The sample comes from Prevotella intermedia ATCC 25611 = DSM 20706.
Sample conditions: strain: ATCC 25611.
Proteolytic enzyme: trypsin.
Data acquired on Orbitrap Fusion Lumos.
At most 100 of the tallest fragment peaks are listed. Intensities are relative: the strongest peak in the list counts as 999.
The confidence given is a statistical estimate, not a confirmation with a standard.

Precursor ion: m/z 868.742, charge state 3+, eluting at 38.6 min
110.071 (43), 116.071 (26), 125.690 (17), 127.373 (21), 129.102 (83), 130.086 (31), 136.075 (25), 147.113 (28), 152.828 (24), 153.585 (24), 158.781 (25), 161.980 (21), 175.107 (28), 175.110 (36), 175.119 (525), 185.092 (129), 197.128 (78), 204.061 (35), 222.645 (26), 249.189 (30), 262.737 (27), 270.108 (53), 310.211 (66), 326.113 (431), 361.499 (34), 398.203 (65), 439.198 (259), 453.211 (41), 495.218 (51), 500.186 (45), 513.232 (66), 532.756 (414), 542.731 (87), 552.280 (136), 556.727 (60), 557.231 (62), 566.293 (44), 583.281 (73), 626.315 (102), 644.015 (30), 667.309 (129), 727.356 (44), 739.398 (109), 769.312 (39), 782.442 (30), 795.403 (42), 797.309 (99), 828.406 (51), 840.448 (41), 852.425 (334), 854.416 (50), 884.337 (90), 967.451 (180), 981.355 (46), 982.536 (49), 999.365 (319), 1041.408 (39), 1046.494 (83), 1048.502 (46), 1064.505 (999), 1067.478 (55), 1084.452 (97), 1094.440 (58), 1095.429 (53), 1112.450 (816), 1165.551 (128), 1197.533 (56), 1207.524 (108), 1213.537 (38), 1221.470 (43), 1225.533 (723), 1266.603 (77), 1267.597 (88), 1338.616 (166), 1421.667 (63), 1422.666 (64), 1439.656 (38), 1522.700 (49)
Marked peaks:
110.071: immonium H
175.119: y(1)
270.108: b(3)-H2O
326.113: y(2)
398.203: y(6) 2+
439.198: y(3)
453.211: int(HSDI)
500.186: b(9) 2+
513.232: int(PDGKD)
532.756: y(9) 2+
552.280: y(4)
556.727: b(10) 2+
557.231: b(10) 2+ M+1
583.281: y(10) 2+
626.315: int(PDGKDI)
667.309: y(5)
769.312: a(7)
795.403: y(6)
797.309: b(7)
852.425: y(7)
884.337: b(8)
967.451: y(8)
981.355: b(9)-H2O
999.365: b(9)
1046.494: y(9)-H2O
1064.505: y(9)
1084.452: a(10)
1094.440: b(10)-H2O
1095.429: b(10)-NH3
1112.450: b(10)
1165.551: y(10)
1197.533: a(11)
1207.524: b(11)-H2O
1225.533: b(11)
1266.603: y(11)
1267.597: y(11) M+1
1338.616: b(12)
1421.667: b(13)-H2O
1422.666: b(13)-H2O M+1
1439.656: b(13)
1522.700: b(14)-H2O
Candidate: ASEENEHSDIIITTPDGKDILC(+47.98)R
Estimated confidence: 90%
Calculated monoisotopic mass: 2603.2021 Da
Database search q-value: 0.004
Observed mass: 2603.204 Da
Stretches of unproven order: A1-H7